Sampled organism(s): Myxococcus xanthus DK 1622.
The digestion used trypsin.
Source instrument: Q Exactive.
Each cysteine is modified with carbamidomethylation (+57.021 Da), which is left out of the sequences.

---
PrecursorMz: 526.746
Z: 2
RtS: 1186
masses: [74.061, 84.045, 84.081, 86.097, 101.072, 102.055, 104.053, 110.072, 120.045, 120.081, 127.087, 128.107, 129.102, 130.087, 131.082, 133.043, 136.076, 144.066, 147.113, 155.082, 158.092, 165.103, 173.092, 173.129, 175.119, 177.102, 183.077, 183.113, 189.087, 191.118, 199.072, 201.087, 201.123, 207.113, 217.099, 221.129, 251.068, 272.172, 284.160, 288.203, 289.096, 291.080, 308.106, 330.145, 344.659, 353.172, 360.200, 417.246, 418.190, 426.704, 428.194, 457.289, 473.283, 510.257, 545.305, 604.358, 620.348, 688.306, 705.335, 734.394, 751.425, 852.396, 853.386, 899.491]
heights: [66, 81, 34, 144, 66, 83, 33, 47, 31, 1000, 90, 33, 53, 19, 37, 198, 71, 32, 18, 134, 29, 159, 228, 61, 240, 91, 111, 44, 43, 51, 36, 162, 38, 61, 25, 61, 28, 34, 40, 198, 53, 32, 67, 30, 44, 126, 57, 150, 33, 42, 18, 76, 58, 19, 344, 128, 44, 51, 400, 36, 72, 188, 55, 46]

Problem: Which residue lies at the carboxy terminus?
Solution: Residue: arginine (R).

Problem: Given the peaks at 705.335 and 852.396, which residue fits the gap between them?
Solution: Difference 147.061, in line with phenylalanine (F) (residue mass 147.068).

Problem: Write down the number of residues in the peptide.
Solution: A total of 8 residues.

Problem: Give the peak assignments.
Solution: 175.119 y1; 288.203 y2; 417.246 y3; 545.305 y4; 705.335 y5; 353.172 y5^2+; 852.396 y6; 426.704 y6^2+; 201.087 b2; 158.092 y1-NH3; 688.306 y5-NH3; 344.659 y5-NH3^2+; 418.190 y6-NH3^2+; 183.077 b2-H2O; 330.145 b3-H2O; 102.055 a1; 173.092 a2; 289.096 int. CQ; 308.106 int. FC; 84.045 imm E-H2O; 86.097 imm L/I; 101.072 imm Q; 120.081 imm F; 133.043 imm C(cam)

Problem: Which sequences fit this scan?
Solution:
1. EAFCQELR, probability 99%
Apparently also in the isolation window: DTTNFIANR [z=2] - 360.200 y3; 473.283 y4; 620.348 y5; 734.394 y6